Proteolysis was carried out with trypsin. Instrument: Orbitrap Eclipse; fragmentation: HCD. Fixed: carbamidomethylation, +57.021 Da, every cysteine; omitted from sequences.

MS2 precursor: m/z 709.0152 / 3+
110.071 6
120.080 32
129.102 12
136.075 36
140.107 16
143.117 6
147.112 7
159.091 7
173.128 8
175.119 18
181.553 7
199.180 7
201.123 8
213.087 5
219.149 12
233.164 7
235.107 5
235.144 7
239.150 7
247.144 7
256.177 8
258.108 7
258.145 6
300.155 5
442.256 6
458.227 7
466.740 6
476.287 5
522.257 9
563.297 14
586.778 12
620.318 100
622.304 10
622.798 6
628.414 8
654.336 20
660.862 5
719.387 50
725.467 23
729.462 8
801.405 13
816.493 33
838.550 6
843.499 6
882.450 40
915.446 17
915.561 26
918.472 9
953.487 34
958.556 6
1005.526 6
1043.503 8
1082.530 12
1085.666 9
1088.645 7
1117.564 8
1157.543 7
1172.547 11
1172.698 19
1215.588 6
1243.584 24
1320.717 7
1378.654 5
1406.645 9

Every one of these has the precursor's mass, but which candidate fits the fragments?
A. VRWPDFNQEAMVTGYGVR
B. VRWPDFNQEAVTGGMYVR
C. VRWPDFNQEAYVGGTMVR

VRWPDFNQEAYVGGTMVR, labeled C.

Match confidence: almost certain, 99%
Explained peaks: 620.318 (y6), 719.387 (y7), 882.450 (y8), 136.075 (Y immonium), 953.487 (y9), 120.080 (b2-NH3++), 1243.584 (b10), 654.336 (b5), 175.119 (y1), 915.446 (b7), 563.297 (y5), 801.405 (b6), 1082.530 (y10), 586.778 (b9++), 1172.547 (b9), 1406.645 (b11), 522.257 (b8++), 1043.503 (b8), 256.177 (b2), 159.091 (W immonium), 458.227 (b7++), 239.150 (b2-NH3), 258.108 (int. QE), 442.256 (b3), 1215.588 (a10), 235.107 (int. AY), 1378.654 (a11), 213.087 (int. PD)